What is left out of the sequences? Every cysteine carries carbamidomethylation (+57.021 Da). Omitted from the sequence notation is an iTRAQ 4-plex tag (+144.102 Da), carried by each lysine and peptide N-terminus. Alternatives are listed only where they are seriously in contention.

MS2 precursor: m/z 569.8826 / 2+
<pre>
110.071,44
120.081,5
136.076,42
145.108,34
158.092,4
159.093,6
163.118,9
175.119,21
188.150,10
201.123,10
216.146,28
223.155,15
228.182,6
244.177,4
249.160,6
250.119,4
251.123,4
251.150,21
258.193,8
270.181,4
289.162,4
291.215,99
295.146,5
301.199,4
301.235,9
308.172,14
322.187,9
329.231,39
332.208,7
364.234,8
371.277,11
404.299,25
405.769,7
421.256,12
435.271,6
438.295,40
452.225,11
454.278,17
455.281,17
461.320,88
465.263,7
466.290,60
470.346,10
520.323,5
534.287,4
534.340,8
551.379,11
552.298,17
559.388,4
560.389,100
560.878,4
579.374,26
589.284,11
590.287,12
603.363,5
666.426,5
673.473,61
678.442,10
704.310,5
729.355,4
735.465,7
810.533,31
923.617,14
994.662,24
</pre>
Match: ALHLVGLK (prob. 99%)
Mods: only the fixed ones | Calculated monoisotopic mass: 1137.7477 Da | Bond coverage: 7 of 7 | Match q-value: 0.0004 | Protein: Fatty acid synthase (Fasn, P19096) | Taxon: Mus musculus | Neutral mass: 1137.751 Da | Residues the ladder does not order: none
Annotated peaks:
m/z 291.215: y1
m/z 404.299: y2
m/z 461.320: y3
m/z 560.389: y4
m/z 673.473: y5
m/z 810.533: y6
m/z 405.769: y6(2+)
m/z 923.617: y7
m/z 216.146: b1
m/z 329.231: b2
m/z 466.290: b3
m/z 579.374: b4
m/z 678.442: b5
m/z 735.465: b6
m/z 188.150: a1
m/z 301.235: a2
m/z 438.295: a3
m/z 551.379: a4
m/z 560.878: precursor-H2O(2+)
m/z 223.155: int. LH-CO
m/z 251.150: int. LH
m/z 270.181: int. LVG
m/z 364.234: int. LHL
m/z 110.071: imm(H)
m/z 145.108: tag ion

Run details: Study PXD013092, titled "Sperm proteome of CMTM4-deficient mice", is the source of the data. The sample derives from Mus musculus. The protease here was trypsin. The instrument used was Q Exactive.